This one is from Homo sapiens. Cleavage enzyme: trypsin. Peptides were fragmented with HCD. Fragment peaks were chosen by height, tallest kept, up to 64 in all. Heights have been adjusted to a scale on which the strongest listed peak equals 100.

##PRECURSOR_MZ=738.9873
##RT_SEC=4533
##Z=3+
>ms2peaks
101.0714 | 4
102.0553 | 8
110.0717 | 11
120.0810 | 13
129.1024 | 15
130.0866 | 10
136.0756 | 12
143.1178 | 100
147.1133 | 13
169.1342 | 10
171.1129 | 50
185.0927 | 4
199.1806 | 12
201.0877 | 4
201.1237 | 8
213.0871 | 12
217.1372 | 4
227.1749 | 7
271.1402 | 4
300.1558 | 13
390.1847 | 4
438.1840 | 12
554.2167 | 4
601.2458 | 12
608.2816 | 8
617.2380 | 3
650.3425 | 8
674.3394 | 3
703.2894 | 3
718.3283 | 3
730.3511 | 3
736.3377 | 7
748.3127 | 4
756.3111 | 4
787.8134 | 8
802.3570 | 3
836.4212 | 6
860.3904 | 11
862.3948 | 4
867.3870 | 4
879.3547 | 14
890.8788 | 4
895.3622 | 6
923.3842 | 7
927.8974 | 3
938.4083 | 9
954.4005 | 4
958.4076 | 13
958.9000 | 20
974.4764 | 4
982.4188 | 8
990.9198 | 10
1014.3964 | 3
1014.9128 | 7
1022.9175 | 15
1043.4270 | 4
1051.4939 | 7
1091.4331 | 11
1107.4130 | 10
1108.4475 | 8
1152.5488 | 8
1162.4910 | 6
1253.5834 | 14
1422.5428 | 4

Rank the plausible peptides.
AVEAAQAHQM[Oxidation]APDMFYC[Carbamidomethyl]MK, 95%

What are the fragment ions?
101.07 (Q immonium), 102.06 (E immonium), 110.07 (H immonium), 120.08 (F immonium), 129.10 (y1-H2O), 130.09 (y1-NH3), 136.08 (Y immonium), 143.12 (a2), 147.11 (y1), 171.11 (b2), 185.09 (PD-CO internal), 201.09 (EA internal), 213.09 (PD internal), 271.14 (AAQ internal), 300.16 (b3), 438.18 (y3), 601.25 (y4), 748.31 (y5), 787.81 (y12++), 879.35 (y6), 958.41 (y16++), 990.92 (y17-CH4SO++), 1014.40 (y17-NH3++), 1022.92 (y17++), 1091.43 (y8), 1162.49 (y9)

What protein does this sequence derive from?
Alanine aminotransferase 2 (GPT2, Q8TD30), residues 451 to 469.

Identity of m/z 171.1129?
Assignment for m/z 171.1129: b2, i.e. the first 2 residues (AV), charge 1+.

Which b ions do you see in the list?
b2 and b3.

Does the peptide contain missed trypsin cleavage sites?
The peptide contains none.